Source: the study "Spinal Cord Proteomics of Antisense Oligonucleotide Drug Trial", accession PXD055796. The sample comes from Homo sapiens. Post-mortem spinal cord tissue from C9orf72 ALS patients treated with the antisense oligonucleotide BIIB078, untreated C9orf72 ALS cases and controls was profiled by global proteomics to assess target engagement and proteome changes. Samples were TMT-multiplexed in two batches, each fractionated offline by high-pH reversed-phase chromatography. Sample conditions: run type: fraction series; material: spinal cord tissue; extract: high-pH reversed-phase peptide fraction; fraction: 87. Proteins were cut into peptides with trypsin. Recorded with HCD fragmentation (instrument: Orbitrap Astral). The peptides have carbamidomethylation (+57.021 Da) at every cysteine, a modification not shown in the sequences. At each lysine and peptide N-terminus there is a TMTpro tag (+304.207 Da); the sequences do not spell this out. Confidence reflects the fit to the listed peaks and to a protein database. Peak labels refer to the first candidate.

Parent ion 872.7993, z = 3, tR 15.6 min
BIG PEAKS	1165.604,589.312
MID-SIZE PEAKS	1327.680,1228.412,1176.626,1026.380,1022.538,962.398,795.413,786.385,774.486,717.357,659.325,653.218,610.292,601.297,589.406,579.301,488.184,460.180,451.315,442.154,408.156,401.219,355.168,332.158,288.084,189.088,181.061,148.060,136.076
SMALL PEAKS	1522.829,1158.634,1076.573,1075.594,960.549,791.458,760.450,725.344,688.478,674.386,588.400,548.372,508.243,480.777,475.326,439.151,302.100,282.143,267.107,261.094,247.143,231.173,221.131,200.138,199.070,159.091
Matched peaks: 451.315 -> y1 | 548.372 -> y2 | 791.458 -> y4 | 1327.680 -> y8 | 475.326 -> b2 | 588.400 -> b3 | 774.486 -> b4 | 960.549 -> b6 | 1075.594 -> b7 | 1176.626 -> b8 | 1158.634 -> b8-H2O | 302.100 -> GED internal | 136.076 -> Y immonium | 159.091 -> W immonium
Peptide call: GIIWGEDTLMEYLENPK
Confidence: 99%
Molecular formula: C107[13C]14H188N22[15N]4O35S | Theoretical neutral mass: 2615.3802 Da | Precursor mass error: -1.6 ppm | Intensity explained: 22% | Backbone bonds with an ion: 10 of 16 | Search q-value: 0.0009 | Species: Homo sapiens | Precursor neutral mass: 2615.376 Da